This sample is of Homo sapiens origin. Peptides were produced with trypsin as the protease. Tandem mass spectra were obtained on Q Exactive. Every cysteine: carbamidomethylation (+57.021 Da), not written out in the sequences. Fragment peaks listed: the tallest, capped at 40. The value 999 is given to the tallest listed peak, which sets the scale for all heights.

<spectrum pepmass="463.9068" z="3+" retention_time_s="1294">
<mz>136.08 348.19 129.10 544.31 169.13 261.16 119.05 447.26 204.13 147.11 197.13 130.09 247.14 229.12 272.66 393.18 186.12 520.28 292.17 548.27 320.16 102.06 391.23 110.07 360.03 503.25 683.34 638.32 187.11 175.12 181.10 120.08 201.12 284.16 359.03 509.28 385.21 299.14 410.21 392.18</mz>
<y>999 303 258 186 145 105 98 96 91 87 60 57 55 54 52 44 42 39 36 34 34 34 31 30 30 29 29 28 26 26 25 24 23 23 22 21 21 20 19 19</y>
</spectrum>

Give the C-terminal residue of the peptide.
That is lysine (K).

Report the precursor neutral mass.
1388.699 Da, i.e. (m/z − 1.00728) × 3.

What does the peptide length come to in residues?
It has 12 residues.

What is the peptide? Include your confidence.
YKVEYYPVSGGK 0.99

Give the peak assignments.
[(102.06, "imm E"), (129.10, "y1-H2O"), (130.09, "y1-NH3"), (136.08, "imm Y"), (147.11, "y1"), (169.13, "int. PV-CO"), (186.12, "y2-H2O"), (187.11, "y2-NH3"), (197.13, "int. PV"), (201.12, "int. VE-CO"), (204.13, "y2"), (229.12, "int. VE"), (261.16, "y3"), (272.66, "y6(2+)"), (284.16, "int. PVS"), (292.17, "b2"), (348.19, "y4"), (391.23, "b3"), (392.18, "int. VEY"), (447.26, "y5"), (503.25, "b4-NH3"), (520.28, "b4"), (544.31, "y6"), (683.34, "b5")]

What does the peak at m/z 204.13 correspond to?
m/z: 204.13 | Ion: y2 | Description: the last 2 residues (GK), charge 1+